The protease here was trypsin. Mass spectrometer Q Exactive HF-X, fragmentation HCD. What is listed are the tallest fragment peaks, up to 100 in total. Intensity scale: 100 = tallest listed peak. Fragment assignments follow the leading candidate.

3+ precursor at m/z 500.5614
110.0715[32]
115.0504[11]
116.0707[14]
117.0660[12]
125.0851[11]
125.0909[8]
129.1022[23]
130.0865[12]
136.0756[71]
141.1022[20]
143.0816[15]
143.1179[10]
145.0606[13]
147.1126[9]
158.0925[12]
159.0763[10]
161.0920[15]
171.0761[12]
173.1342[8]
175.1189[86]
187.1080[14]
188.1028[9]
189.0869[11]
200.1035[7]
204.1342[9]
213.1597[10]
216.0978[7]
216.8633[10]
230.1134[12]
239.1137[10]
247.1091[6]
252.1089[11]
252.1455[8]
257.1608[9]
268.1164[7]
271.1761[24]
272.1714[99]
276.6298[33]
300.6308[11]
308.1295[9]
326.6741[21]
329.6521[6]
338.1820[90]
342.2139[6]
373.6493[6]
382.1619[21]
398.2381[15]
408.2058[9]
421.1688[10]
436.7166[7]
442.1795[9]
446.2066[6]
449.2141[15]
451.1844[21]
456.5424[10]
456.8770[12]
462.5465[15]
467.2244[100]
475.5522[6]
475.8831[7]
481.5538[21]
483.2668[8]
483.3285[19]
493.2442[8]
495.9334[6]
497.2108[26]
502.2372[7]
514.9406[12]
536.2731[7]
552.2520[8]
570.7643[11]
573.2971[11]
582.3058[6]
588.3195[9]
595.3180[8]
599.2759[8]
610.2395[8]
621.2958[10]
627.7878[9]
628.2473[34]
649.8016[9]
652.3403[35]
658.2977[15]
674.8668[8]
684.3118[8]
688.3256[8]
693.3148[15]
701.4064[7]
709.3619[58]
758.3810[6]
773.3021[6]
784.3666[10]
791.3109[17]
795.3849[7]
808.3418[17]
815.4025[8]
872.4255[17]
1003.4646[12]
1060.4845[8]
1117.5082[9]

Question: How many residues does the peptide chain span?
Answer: 11 residues in total.

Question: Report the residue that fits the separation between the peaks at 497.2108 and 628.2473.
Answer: A residue mass of 131.0405, that of methionine (M), matches the observed gap of 131.0365.

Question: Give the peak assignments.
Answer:
ion	m/z
y(1)	175.12
y(2)	338.18
y(3)	467.22
y(4)	709.36
y(5)	872.43
y(5)^2	436.72
y(6)	1003.46
y(6)^2	502.24
y(7)	1117.51
y(8)^2	627.79
b(2)	145.06
b(5)	497.21
b(6)	628.25
b(7)	791.31
y(1)-NH3	158.09
y(3)-H2O	449.21
b(6)-H2O	610.24
b(7)-H2O	773.30
a(2)	117.07
imm. H	110.07
imm. Y	136.08

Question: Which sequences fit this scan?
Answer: SGTHNMYK[+114.0429]EYR (very high, 99%)

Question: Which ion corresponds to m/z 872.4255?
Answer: The peak at m/z 872.4255 is y(5): the last 5 residues (YKEYR), charge 1+.

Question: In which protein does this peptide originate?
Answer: 60s ribosomal protein l20 (A0A0F7SYB0), residues 125 to 135.

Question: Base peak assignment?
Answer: You are looking at y(3) at m/z 467.2244, which corresponds to the last 3 residues (EYR), charge 1+.